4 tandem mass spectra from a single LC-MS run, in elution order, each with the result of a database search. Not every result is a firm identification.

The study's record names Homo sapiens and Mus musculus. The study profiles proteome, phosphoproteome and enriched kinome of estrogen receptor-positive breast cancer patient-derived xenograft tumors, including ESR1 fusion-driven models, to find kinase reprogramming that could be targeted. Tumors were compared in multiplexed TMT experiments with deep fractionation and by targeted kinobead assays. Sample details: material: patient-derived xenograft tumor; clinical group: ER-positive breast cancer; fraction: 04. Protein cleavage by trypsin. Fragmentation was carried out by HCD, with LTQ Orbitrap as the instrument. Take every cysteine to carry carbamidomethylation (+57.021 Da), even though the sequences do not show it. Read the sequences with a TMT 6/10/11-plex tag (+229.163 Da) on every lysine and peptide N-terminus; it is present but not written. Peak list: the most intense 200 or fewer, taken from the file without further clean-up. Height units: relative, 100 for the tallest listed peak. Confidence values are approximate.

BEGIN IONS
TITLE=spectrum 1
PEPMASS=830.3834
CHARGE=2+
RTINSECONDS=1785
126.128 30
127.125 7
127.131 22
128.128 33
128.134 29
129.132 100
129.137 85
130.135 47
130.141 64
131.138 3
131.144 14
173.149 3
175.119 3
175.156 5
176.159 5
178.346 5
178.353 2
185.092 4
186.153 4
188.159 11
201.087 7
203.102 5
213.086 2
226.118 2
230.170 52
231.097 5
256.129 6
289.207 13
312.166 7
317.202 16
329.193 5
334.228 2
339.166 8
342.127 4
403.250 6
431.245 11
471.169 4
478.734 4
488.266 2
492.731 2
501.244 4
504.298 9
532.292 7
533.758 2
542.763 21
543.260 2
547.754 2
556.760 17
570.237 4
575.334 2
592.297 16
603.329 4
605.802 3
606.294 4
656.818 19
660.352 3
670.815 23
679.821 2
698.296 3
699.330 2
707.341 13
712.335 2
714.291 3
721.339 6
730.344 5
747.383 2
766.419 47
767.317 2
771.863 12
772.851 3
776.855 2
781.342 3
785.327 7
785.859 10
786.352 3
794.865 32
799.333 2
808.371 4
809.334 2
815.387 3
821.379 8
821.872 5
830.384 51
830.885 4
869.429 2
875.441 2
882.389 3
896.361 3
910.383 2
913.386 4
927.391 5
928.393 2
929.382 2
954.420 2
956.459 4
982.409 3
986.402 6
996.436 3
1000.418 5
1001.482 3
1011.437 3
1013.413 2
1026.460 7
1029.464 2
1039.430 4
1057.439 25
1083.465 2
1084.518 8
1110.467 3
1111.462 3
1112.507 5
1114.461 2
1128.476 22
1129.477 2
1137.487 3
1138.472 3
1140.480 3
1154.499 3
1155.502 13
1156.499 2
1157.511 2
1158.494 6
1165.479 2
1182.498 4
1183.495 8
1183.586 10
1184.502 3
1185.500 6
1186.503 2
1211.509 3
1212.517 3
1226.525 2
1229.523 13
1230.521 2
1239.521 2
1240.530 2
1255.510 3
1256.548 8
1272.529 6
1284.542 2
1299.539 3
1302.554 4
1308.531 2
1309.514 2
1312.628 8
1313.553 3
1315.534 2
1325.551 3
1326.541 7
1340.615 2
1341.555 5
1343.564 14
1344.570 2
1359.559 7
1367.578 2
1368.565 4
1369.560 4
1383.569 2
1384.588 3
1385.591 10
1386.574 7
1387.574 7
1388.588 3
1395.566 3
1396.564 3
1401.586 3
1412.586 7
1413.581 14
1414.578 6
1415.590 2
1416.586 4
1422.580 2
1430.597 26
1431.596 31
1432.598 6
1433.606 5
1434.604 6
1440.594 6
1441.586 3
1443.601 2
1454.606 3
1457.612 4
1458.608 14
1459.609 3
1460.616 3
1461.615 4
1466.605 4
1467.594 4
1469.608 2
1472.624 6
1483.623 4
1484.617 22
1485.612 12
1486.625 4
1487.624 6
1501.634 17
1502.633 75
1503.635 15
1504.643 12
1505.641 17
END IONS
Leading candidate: SNTAGSQSQVETEA + a sodium ion in place of a proton (+21.982 Da) (site open) [90%]
Organism: Homo sapiens | Precursor neutral mass: 1658.752 Da
Ions assigned: 126.128 = tag reporter | 127.125 = tag reporter | 127.131 = tag reporter | 128.128 = tag reporter | 128.134 = tag reporter | 129.132 = tag reporter | 129.137 = tag reporter | 130.135 = tag reporter | 130.141 = tag reporter | 131.138 = tag reporter | 131.144 = tag reporter | 230.170 = whole tag | 289.207 = a1 | 317.202 = b1 | 342.127 = y3 | 403.250 = a2 | 431.245 = b2 | 471.169 = y4 | 504.298 = a3 | 532.292 = b3 | 570.237 = y5 | 575.334 = a4 | 603.329 = b4 | 660.352 = b5 | 698.296 = y6 | 747.383 = b6 | 767.317 = y7-H2O | 785.327 = y7 | 821.379 = p-H2O(2+) | 830.384 = p(2+) | 830.885 = p(2+) isotope | 875.441 = b7 | 896.361 = y8-NH3 | 913.386 = y8 | 982.409 = y9-H2O | 1000.418 = y9 | 1039.430 = y10-H2O | 1057.439 = y10 | 1110.467 = y11-H2O | 1111.462 = y11-H2O isotope | 1128.476 = y11 | 1129.477 = y11 isotope | 1211.509 = y12-H2O | 1212.517 = y12-H2O isotope | 1229.523 = y12 | 1230.521 = y12 isotope | 1325.551 = y13-H2O | 1326.541 = y13-NH3 | 1343.564 = y13 | 1344.570 = y13 isotope

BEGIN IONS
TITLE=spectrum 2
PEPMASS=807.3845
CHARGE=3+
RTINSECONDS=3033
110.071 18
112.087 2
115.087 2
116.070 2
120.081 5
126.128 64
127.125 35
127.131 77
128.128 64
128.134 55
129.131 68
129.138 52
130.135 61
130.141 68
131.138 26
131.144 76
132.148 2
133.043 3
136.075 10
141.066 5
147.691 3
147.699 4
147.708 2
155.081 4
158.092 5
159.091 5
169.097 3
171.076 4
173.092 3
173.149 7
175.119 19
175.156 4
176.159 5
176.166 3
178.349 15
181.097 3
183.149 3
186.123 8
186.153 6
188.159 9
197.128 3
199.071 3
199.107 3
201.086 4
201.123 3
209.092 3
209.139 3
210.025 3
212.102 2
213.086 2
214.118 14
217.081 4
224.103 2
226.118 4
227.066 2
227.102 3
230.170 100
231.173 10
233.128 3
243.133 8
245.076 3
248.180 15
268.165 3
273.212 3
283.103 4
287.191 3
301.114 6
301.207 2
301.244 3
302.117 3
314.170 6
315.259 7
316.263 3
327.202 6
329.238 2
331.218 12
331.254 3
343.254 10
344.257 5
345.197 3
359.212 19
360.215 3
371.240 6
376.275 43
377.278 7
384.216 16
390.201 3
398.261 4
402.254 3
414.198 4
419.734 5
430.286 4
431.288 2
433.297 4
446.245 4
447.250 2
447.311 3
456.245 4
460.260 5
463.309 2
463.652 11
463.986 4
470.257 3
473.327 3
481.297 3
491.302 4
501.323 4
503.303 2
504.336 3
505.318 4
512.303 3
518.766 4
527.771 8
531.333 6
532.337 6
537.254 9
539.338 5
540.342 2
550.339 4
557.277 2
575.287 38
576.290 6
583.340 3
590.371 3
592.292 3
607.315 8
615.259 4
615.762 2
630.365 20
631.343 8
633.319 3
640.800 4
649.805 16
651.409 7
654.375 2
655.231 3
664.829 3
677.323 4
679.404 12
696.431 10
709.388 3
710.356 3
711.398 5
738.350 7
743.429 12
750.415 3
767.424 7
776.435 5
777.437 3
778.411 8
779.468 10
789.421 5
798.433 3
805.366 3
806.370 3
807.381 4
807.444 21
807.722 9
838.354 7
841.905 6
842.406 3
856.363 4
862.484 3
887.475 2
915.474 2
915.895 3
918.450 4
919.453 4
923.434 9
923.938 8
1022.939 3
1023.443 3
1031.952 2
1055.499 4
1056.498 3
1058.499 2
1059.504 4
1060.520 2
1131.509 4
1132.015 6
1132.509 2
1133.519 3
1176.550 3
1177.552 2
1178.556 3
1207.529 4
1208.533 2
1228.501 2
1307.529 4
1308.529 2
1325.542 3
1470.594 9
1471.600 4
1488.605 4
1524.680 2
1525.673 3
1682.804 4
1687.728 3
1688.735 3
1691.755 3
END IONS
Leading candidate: ETDYPAGEDLSESGQVDK with a sodium ion in place of a proton (+21.982 Da) (unlocalised) [40%]
Precursor neutral mass: 2419.132 Da
Ions assigned: 126.128 = tag reporter | 127.125 = tag reporter | 127.131 = tag reporter | 128.128 = tag reporter | 128.134 = tag reporter | 129.131 = tag reporter | 129.138 = tag reporter | 130.135 = tag reporter | 130.141 = tag reporter | 131.138 = tag reporter | 131.144 = tag reporter | 132.148 = tag reporter isotope | 136.075 = Imm-Y | 226.118 = internal PAG | 230.170 = whole tag | 231.173 = whole tag isotope | 331.218 = a1 | 359.212 = b1 | 360.215 = b1 isotope | 376.275 = y1 | 377.278 = y1 isotope | 460.260 = b2 | 491.302 = y2 | 557.277 = b3-H2O | 575.287 = b3 | 576.290 = b3 isotope | 590.371 = y3 | 607.315 = y9(2+) | 664.829 = y10(2+) | 710.356 = a4 | 738.350 = b4 | 807.381 = p(3+) | 807.722 = p(3+) isotope | 841.905 = y14(2+) | 842.406 = y14(2+) isotope | 862.484 = y6 | 923.434 = y15(2+) | 923.938 = y15(2+) isotope | 1207.529 = b9 | 1208.533 = b9 isotope | 1682.804 = y14

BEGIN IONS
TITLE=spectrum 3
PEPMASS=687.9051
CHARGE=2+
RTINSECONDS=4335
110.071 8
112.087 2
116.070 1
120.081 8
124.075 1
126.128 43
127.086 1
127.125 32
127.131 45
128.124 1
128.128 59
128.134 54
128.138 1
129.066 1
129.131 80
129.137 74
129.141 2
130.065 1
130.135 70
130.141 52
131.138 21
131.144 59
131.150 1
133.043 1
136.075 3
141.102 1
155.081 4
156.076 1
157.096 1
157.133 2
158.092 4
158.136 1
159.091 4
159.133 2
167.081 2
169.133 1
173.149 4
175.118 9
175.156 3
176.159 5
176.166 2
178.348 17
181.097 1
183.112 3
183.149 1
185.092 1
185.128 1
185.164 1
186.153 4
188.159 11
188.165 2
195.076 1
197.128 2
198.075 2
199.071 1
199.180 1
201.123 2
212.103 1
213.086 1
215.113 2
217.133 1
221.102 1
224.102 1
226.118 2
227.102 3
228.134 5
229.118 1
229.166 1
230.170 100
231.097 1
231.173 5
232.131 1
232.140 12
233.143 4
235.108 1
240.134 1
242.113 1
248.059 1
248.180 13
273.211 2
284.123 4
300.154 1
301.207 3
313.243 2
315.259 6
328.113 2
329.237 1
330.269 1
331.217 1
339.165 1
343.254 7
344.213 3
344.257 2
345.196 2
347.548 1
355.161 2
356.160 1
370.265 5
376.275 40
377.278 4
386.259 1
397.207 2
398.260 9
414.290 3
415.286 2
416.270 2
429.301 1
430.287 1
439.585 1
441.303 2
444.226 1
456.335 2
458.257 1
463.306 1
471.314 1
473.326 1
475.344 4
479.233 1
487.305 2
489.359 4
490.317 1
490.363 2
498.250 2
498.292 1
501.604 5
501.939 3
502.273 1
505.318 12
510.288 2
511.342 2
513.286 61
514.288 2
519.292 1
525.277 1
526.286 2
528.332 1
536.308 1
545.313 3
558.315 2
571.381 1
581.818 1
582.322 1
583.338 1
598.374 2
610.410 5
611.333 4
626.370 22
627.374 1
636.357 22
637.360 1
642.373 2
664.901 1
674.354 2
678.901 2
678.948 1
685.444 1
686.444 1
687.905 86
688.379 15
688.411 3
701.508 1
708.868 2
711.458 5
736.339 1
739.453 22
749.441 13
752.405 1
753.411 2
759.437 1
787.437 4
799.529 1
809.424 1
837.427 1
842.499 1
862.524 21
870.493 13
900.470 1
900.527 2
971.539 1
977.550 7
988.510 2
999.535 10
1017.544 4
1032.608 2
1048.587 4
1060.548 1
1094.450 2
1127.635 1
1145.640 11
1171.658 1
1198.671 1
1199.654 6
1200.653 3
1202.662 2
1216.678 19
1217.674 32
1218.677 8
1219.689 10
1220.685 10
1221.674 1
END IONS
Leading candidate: PADLLMEK [99%]
Precursor neutral mass: 1373.796 Da
Ions assigned: 126.128 = tag reporter | 127.125 = tag reporter | 127.131 = tag reporter | 128.124 = tag reporter | 128.128 = tag reporter | 128.134 = tag reporter | 128.138 = tag reporter | 129.131 = tag reporter | 129.137 = tag reporter | 129.141 = tag reporter | 130.135 = tag reporter | 130.141 = tag reporter | 131.138 = tag reporter | 131.144 = tag reporter | 131.150 = tag reporter | 230.170 = whole tag | 231.173 = whole tag isotope | 300.154 = internal ADL | 370.265 = a2 | 376.275 = y1 | 377.278 = y1 isotope | 398.260 = b2 | 487.305 = y2-H2O | 505.318 = y2 | 513.286 = b3 | 514.288 = b3 isotope | 598.374 = a4 | 626.370 = b4 | 627.374 = b4 isotope | 636.357 = y3 | 637.360 = y3 isotope | 678.901 = p-H2O(2+) | 687.905 = p(2+) | 688.411 = p(2+) isotope | 711.458 = a5 | 739.453 = b5 | 749.441 = y4 | 842.499 = a6 | 862.524 = y5 | 870.493 = b6 | 971.539 = a7 | 977.550 = y6 | 999.535 = b7 | 1048.587 = y7

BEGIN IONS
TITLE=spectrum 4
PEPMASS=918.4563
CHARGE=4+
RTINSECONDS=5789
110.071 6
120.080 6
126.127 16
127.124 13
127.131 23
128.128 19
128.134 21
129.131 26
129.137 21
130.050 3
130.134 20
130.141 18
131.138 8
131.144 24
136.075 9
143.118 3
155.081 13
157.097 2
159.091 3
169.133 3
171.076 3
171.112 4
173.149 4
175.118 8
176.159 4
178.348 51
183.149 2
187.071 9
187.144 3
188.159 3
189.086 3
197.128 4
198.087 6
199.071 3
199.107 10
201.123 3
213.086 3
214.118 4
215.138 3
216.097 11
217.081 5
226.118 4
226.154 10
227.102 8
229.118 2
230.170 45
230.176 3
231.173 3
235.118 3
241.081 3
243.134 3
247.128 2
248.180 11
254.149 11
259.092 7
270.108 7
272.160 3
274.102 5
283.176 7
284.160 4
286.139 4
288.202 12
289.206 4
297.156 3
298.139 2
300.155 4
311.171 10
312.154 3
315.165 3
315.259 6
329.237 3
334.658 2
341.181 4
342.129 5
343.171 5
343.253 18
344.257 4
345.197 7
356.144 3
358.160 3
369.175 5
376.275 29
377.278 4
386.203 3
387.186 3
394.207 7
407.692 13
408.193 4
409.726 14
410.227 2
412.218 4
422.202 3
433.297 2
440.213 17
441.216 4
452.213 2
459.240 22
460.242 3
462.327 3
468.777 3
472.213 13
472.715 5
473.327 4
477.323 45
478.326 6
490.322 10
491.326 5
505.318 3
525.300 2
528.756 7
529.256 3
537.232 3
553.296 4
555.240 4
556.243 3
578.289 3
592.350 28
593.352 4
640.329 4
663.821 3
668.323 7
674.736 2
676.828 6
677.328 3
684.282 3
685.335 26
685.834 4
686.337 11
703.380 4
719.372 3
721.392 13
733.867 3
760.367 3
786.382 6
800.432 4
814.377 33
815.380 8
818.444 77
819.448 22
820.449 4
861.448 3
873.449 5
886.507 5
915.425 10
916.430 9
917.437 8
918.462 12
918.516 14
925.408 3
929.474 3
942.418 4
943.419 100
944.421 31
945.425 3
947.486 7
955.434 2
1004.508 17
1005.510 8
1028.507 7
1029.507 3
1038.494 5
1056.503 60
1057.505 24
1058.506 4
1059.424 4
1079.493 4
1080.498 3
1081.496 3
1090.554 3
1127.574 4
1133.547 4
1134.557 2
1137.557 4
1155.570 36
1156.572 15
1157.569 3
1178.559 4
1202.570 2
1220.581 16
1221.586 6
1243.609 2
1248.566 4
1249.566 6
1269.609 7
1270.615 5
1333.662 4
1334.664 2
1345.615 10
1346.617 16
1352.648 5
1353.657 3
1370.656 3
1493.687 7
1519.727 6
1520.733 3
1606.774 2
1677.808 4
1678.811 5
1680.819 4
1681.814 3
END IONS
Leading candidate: DNPEEELVNTLGLEDPGVGEISEGEPEDTK picked at isotope +1 [99%]
Organism: Mus musculus | Precursor neutral mass: 3669.796 Da (M+1 peak)
Ions assigned: 126.127 = tag reporter | 127.124 = tag reporter | 127.131 = tag reporter | 128.128 = tag reporter | 128.134 = tag reporter | 129.131 = tag reporter | 129.137 = tag reporter | 130.134 = tag reporter | 130.141 = tag reporter | 131.138 = tag reporter | 131.144 = tag reporter | 143.118 = internal LG-CO | 155.081 = internal PG | 157.097 = internal GV | 171.112 = internal LG | 187.071 = internal GE | 187.144 = internal TL-CO | 189.086 = internal SE-CO | 197.128 = internal TL-H2O | 198.087 = internal NT-H2O | 199.071 = internal SE-H2O | 199.107 = internal PE-CO | 201.123 = internal IS | 213.086 = internal DP | 214.118 = internal VN | 215.138 = internal TL | 216.097 = internal NT | 217.081 = internal SE | 227.102 = internal PE | 230.170 = whole tag | 231.173 = whole tag isotope | 241.081 = internal EE-H2O | 243.134 = internal EL | 254.149 = internal PGV | 259.092 = internal EE | 270.108 = internal DPG | 272.160 = internal TLG | 274.102 = internal SEG | 286.139 = internal VGE | 297.156 = internal VNT-H2O | 300.155 = internal GLE | 311.171 = internal PGVG | 315.165 = internal VNT | 342.129 = internal EDP | 345.197 = b1 | 356.144 = internal PEE | 358.160 = internal LED | 369.175 = internal DPGV | 376.275 = y1 | 377.278 = y1 isotope | 386.203 = internal NTLG | 387.186 = internal GEIS | 409.726 = y5(2+) | 410.227 = y5(2+) isotope | 440.213 = internal PGVGE | 441.216 = internal PGVGE isotope | 459.240 = b2 | 460.242 = b2 isotope | 477.323 = y2 | 478.326 = y2 isotope | 553.296 = internal PGVGEI | 592.350 = y3 | 593.352 = y3 isotope | 685.335 = b4 | 686.337 = b4 isotope | 703.380 = y4-H2O | 721.392 = y4 | 760.367 = y12(2+) | 786.382 = a5 | 800.432 = y5-H2O | 814.377 = b5 | 815.380 = b5 isotope | 818.444 = y5 | 819.448 = y5 isotope | 820.449 = y5 2nd isotope | 915.425 = a6 | 916.430 = a6 isotope | 917.437 = a6 2nd isotope | 925.408 = b6-H2O | 929.474 = y6-H2O | 943.419 = b6 | 944.421 = b6 isotope | 945.425 = b6 2nd isotope | 947.486 = y6 | 1004.508 = y7 | 1005.510 = y7 isotope | 1028.507 = a7 | 1029.507 = a7 isotope | 1038.494 = b7-H2O | 1056.503 = b7 | 1057.505 = b7 isotope | 1058.506 = b7 2nd isotope | 1127.574 = a8 | 1133.547 = y8 | 1134.557 = y8 isotope | 1137.557 = b8-H2O | 1155.570 = b8 | 1156.572 = b8 isotope | 1157.569 = b8 2nd isotope | 1202.570 = y9-H2O | 1220.581 = y9 | 1221.586 = y9 isotope | 1269.609 = b9 | 1270.615 = b9 isotope | 1333.662 = y10 | 1334.664 = y10 isotope | 1352.648 = b10-H2O | 1353.657 = b10-H2O isotope | 1370.656 = b10 | 1519.727 = y12 | 1520.733 = y12 isotope